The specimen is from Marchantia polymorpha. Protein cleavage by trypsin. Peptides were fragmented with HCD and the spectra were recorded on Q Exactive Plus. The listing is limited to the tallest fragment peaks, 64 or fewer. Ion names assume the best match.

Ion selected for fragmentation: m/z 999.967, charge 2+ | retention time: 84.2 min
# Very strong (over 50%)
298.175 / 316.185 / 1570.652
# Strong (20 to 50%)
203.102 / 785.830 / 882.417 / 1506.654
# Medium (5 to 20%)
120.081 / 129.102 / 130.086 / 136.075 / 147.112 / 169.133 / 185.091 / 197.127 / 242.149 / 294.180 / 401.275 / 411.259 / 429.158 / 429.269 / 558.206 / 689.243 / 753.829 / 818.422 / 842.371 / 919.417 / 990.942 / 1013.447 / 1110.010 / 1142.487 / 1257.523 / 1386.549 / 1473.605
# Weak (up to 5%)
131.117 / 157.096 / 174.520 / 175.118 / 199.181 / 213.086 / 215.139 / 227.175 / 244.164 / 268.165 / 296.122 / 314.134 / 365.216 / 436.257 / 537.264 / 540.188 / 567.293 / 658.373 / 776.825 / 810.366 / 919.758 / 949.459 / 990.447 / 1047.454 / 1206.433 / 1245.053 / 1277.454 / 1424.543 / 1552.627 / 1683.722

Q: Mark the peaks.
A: [(147.112, "y1"), (294.180, "y2"), (365.216, "y3"), (436.257, "y4"), (567.293, "y5"), (882.417, "y8"), (1013.447, "y9"), (1257.523, "y11"), (1473.605, "y13"), (1570.652, "y14"), (785.830, "y14^2"), (1683.722, "y15"), (842.371, "y15^2"), (203.102, "b2"), (316.185, "b3"), (429.269, "b4"), (129.102, "y1-H2O"), (130.086, "y1-NH3"), (818.422, "y8-CH4SO"), (949.459, "y9-CH4SO"), (1506.654, "y14-CH4SO"), (1552.627, "y14-H2O"), (753.829, "y14-CH4SO^2"), (776.825, "y14-H2O^2"), (810.366, "y15-CH4SO^2"), (185.091, "b2-H2O"), (298.175, "b3-H2O"), (411.259, "b4-H2O"), (401.275, "a4"), (197.127, "TI-H2O internal"), (199.181, "IL-CO internal"), (215.139, "TI internal"), (227.175, "IL internal"), (296.122, "PSE-H2O internal"), (314.134, "PSE internal"), (429.158, "PSED internal"), (689.243, "PSEDEM internal"), (120.081, "imm F")]

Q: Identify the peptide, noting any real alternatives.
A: TTILPSEDEMPAM(+15.99)MAAFK, probable

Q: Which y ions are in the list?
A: y1, y2, y3, y4, y5, y8, y9, y11, y13, y14 and y15.

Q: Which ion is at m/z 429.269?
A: It is b4 at m/z 429.269: the first 4 residues (TTIL), charge 1+.